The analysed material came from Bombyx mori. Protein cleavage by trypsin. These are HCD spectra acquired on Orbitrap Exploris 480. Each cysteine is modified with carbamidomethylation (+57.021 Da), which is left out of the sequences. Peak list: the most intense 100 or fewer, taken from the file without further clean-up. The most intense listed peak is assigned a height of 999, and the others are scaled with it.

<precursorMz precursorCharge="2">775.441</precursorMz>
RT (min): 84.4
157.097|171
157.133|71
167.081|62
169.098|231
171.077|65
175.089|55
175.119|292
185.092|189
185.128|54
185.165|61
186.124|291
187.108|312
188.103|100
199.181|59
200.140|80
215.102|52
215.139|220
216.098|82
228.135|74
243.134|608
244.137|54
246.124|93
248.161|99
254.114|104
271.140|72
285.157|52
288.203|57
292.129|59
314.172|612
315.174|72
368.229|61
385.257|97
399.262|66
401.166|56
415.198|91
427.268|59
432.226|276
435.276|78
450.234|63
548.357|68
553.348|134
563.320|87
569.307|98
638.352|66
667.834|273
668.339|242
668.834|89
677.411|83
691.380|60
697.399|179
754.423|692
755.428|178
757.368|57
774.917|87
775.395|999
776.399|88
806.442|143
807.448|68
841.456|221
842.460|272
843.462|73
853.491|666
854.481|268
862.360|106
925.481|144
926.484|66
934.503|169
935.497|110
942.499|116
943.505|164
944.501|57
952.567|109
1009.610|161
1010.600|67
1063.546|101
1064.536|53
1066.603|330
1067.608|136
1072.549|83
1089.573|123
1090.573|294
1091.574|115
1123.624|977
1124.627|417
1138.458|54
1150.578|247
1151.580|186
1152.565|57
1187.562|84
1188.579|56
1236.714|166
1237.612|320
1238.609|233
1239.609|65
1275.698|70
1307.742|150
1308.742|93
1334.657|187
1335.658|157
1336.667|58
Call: LEALGGGVVGGSPAPLR (confidence 99%)
Modified residues: none
Formula: C68H116N20O21
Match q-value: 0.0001
Neutral mass: 1548.867 Da
Residues whose order the peaks leave open: L1-E2, G11-S12, P13-A14
Matched peaks: y1 (175.119), y2 (288.203), y3 (385.257), y5 (553.348), y8 (754.423), y10 (952.567), y12 (1066.603), y13 (1123.624), y14 (1236.714), y15 (1307.742), b2 (243.134), b3 (314.172), b8 (697.399), b10 (853.491), y3-NH3 (368.229), a2 (215.139), int. LGG (228.135), int. GGGV (271.140), int. LGGG (285.157), b2 isotope (244.137), b3 isotope (315.174), y8 isotope (755.428), y12 isotope (1067.608), y13 isotope (1124.627), y15 isotope (1308.742)
Probable co-eluting peptide: DVPSSEQEELFIR (2+, m/z 774.88): b2 (215.102), y4 (548.357), y6 (806.442), y7 (934.503), y8 (1063.546), y9 (1150.578), y10 (1237.612), y11 (1334.657)